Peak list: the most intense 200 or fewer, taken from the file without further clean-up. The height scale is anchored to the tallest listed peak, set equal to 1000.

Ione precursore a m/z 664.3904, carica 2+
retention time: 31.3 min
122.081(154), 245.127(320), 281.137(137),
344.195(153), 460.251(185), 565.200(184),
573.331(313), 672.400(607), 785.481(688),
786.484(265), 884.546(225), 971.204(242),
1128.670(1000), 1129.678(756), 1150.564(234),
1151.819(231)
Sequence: AQPFVIVLSPTR (99%)
Elemental formula: C62H102N16O16
Theoretical neutral mass: 1326.7660 Da
Bond coverage: 6 of 11
Protein match: RNA helicase (SS50377_11122, V6LXS0)
Position in protein: 211-222
Organism: Spironucleus salmonicida
Precursor neutral mass: 1326.766 Da
Stretches of unproven order: A1-Q2, P3-F4, S9-R12
Labelled peaks: 245.13 (int PF), 344.20 (int PFV), 460.25 (y4), 573.33 (y5), 672.40 (y6), 785.48 (y7), 786.48 (y7 M+1), 884.55 (y8), 1128.67 (y10), 1129.68 (y10 M+1)

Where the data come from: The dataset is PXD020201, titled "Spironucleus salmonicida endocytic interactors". Sampled organism(s): Spironucleus salmonicida. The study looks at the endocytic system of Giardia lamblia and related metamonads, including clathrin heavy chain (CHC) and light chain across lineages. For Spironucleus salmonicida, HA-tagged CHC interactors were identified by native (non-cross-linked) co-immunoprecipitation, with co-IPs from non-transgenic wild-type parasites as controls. The sample: extract: native anti-HA co-immunoprecipitation eluate. Proteins were cut into peptides with trypsin. Spectra from Orbitrap Fusion Lumos.